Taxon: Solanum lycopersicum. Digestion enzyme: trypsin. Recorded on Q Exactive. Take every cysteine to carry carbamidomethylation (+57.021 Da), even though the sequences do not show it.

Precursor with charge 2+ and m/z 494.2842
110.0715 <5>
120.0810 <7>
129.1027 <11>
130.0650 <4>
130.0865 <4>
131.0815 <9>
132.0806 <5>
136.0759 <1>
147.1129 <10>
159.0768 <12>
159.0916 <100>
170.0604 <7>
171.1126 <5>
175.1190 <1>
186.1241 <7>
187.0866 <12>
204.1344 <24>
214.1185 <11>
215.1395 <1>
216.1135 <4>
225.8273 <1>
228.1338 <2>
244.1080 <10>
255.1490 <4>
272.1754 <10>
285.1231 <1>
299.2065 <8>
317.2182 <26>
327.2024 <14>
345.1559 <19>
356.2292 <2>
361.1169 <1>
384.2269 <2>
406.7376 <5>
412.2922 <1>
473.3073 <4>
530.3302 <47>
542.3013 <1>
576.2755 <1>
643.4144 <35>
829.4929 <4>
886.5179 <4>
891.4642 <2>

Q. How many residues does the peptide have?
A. 10 residues.

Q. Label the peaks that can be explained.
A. {"y(1)": 147.11, "y(2)": 204.13, "y(3)": 317.22, "y(5)": 473.31, "y(6)": 530.33, "y(7)": 643.41, "y(8)": 829.49, "y(9)": 886.52, "b(2)": 159.08, "b(3)": 345.16, "y(1)-H2O": 129.10, "y(1)-NH3": 130.09, "y(2)-H2O": 186.12, "y(3)-H2O": 299.21, "y(8)-NH3 2+": 406.74, "a(2)": 131.08, "int IG": 171.11, "int GGV": 214.12, "int GW-CO": 216.11, "int IGG": 228.13, "int GW": 244.11, "int IGGV": 327.20, "imm W": 159.09}

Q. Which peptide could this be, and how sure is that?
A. {"TGWIGGVLGK": 0.99}

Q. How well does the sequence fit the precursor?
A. The calculated value is m/z 494.2847, and the resulting error is -1.1 ppm.

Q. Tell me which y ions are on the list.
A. y1, y2, y3, y5, y6, y7, y8 and y9.

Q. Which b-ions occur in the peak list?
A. b2 and b3.